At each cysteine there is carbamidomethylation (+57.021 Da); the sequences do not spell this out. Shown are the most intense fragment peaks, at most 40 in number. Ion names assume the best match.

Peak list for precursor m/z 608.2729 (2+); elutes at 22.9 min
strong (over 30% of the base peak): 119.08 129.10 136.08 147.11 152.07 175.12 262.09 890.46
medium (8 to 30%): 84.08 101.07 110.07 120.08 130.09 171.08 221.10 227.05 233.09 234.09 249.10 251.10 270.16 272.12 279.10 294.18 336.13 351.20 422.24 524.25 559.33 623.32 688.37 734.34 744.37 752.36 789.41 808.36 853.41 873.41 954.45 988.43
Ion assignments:
mz,ion
175.12,y1
524.25,y4
623.32,y5
752.36,y6
853.41,y7
954.45,y8
262.09,b2
688.37,y6-64
789.41,y7-64
890.46,y8-64
234.09,a2
Candidates, best first:
  TCTTEVTM[+15.9949]TR (confidence 0.99)
Molecular formula: C46H82N14O20S2
Precursor mass error: +3.4 ppm
Protein: OCIA domain-containing protein (CELE_F48C1.6, O01572)
Precursor neutral mass: 1214.531 Da

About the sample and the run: Organisms in this study: Caenorhabditis elegans and Homo sapiens. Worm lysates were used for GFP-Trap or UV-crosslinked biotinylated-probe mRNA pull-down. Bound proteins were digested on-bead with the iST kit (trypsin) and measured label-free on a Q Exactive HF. Proteins were subjected to digestion with trypsin. Instrument: Q Exactive HF (fragmentation by HCD).